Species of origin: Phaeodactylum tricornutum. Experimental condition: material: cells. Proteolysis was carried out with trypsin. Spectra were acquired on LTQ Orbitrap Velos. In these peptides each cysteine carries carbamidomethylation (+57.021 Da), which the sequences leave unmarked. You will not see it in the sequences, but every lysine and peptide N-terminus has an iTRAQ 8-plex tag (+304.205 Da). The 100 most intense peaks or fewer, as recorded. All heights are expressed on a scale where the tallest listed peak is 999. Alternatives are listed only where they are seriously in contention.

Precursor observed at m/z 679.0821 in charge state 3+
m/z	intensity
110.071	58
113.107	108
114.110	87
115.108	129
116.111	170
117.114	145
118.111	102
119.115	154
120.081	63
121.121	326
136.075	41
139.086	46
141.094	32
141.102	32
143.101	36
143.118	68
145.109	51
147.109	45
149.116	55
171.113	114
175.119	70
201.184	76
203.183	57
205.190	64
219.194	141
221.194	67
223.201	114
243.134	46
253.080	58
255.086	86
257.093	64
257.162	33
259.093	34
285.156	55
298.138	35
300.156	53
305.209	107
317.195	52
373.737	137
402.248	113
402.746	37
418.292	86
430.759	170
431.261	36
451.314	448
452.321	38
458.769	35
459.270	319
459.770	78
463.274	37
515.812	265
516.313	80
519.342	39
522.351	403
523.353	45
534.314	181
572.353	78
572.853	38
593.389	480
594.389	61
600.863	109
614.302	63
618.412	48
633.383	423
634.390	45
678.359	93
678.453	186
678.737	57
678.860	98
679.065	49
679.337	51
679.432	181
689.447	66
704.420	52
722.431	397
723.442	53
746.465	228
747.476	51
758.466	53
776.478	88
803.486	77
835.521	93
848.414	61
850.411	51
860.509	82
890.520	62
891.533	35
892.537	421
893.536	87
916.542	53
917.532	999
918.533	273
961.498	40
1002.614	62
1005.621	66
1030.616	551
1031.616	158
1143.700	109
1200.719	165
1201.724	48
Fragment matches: y1 +K at 451.314, y2 +A at 522.351, y3 +A at 593.389, y4 +E at 722.431, y5 +L at 835.521, y6 +G at 892.537, y7 +L at 1005.621, b2 +SA at 463.274, b3 +A at 534.314, b4 +V at 633.383, b5 +I at 746.465, b6 +G at 803.486, b7 +G at 860.509, b8 +G at 917.532, b9 +L at 1030.616, b10 +L at 1143.700, b11 +G at 1200.719, y4-18 at 704.420, a9 at 1002.614, internal AV-28 at 143.118, internal AV at 171.113, internal LE at 243.134, internal IGGG at 285.156, internal GLE at 300.156, intact tag at 305.209, reporter at 113.107, reporter at 114.110, reporter at 115.108, reporter at 116.111, reporter at 117.114, reporter at 118.111, reporter at 119.115, reporter at 121.121, y1 13C at 452.321, y2 13C at 523.353, y3 13C at 594.389, b4 13C at 634.390, y6 13C at 893.536, b8 13C at 918.533, b9 13C at 1031.616, b11 13C at 1201.724
Possible peptides:
1) SAAVIGGGLLGLEAAK (0.99)
Mods: only the fixed ones; Chemical formula: C77[13C]14H159N23[15N]2O26; Precursor error: -2.6 ppm; Bond coverage: 14 of 15; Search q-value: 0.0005; Source protein: Pyridine nucleotide-disulfide oxidoreductase domain-containing protein 1 (PTTT1_LOCUS9729, A0A8J9TG59); Location: 160-175; Organism: Phaeodactylum tricornutum; Precursor neutral mass: 2034.224 Da; Order not fixed by the main ion series: S1-A2